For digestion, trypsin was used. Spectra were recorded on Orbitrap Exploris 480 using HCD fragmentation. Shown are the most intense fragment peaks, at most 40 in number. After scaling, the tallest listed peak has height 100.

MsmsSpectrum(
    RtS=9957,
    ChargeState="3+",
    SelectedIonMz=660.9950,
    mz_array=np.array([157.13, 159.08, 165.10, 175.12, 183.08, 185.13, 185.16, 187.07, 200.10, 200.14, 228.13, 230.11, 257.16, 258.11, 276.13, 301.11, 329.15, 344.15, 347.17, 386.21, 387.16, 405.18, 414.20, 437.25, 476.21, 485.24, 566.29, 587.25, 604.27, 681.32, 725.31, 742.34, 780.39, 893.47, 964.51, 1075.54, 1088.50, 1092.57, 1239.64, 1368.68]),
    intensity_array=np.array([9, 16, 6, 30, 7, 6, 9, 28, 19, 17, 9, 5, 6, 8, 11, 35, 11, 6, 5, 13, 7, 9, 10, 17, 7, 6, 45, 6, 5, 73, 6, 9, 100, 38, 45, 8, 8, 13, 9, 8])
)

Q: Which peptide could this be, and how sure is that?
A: GENIAQEFQAIVDEYVR
Reliability: 99%

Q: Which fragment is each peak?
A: 157.13 is internal IA-CO | 159.08 is a_2+ | 175.12 is y_1+ | 185.13 is internal IA | 187.07 is b_2+ | 200.10 is internal AQ | 200.14 is internal NI-CO | 228.13 is internal NI | 230.11 is internal QE-CO | 257.16 is y_2-NH3+ | 258.11 is internal QE | 276.13 is internal FQ | 301.11 is b_3+ | 329.15 is internal AQE | 344.15 is internal VDE | 347.17 is internal FQA | 386.21 is a_4+ | 405.18 is internal QEF | 414.20 is b_4+ | 437.25 is y_3+ | 476.21 is internal AQEF | 485.24 is b_5+ | 566.29 is y_4+ | 681.32 is y_5+ | 725.31 is b_7-NH3+ | 742.34 is b_7+ | 780.39 is y_6+ | 893.47 is y_7+ | 964.51 is y_8+ | 1075.54 is y_9-NH3+ | 1088.50 is b_10+ | 1092.57 is y_9+ | 1239.64 is y_10+ | 1368.68 is y_11+

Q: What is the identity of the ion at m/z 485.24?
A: The ion at m/z 485.24 is b_5+, corresponding to the first 5 residues (GENIA), charge 1+.

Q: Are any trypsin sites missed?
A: No.